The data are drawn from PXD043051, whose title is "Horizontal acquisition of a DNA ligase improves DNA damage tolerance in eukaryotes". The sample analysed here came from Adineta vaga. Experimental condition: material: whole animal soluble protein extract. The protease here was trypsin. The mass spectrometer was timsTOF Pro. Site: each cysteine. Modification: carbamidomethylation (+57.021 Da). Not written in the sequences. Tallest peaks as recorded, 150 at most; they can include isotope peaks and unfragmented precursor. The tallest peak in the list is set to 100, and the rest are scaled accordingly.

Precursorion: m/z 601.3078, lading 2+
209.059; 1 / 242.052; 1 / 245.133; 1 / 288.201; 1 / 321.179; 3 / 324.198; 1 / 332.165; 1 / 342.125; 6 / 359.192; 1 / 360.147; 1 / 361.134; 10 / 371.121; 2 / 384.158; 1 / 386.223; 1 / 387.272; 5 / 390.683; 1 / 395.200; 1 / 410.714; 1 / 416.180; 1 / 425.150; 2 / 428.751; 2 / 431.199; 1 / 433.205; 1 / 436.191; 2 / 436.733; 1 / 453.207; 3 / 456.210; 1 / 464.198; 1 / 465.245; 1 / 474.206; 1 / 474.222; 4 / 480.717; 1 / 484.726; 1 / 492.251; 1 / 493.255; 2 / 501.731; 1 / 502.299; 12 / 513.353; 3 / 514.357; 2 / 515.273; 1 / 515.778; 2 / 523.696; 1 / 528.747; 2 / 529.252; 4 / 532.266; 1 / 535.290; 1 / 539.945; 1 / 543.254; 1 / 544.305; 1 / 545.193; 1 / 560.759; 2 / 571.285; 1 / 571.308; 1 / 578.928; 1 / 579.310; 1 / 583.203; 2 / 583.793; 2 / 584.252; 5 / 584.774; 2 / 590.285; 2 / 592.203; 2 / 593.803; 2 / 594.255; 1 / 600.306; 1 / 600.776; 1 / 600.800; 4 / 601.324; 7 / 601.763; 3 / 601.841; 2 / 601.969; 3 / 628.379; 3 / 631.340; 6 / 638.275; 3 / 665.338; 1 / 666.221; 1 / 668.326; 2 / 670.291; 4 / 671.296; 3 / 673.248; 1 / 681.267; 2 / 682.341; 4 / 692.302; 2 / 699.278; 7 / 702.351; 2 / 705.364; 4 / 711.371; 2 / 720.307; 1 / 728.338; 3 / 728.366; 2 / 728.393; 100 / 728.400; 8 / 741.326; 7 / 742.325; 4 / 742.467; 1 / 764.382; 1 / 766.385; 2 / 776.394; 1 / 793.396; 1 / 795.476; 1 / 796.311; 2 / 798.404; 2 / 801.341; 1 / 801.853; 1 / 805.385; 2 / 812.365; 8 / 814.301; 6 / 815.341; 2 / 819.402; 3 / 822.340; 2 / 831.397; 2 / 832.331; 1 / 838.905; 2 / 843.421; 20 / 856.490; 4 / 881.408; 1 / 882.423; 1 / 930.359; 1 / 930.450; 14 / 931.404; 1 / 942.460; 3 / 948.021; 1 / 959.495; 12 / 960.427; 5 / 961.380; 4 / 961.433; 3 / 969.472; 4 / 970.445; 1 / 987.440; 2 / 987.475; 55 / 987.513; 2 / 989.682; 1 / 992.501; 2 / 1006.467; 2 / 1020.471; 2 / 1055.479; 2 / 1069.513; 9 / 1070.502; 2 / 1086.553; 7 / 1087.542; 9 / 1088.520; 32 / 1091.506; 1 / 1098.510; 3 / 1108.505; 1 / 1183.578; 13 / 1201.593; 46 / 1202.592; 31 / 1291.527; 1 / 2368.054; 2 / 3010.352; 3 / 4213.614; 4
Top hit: LTGSDPEDVIR (99%)
Mods: none
Precursor mass error: +2.0 ppm
Explained intensity: 41%
Residues the ladder does not order: I10-R11
Peak annotations:
728.393	y6
987.475	y9
1088.520	y10
843.421	y7
930.450	y8
502.299	y4
361.134	internal-TGSD
631.340	y5
387.272	y3
474.222	b5
969.472	y9-H2O
711.371	y6-NH3
815.341	b8
1070.502	y10-H2O
970.445	y9-NH3
288.201	y2
456.210	b5-H2O
359.192	b4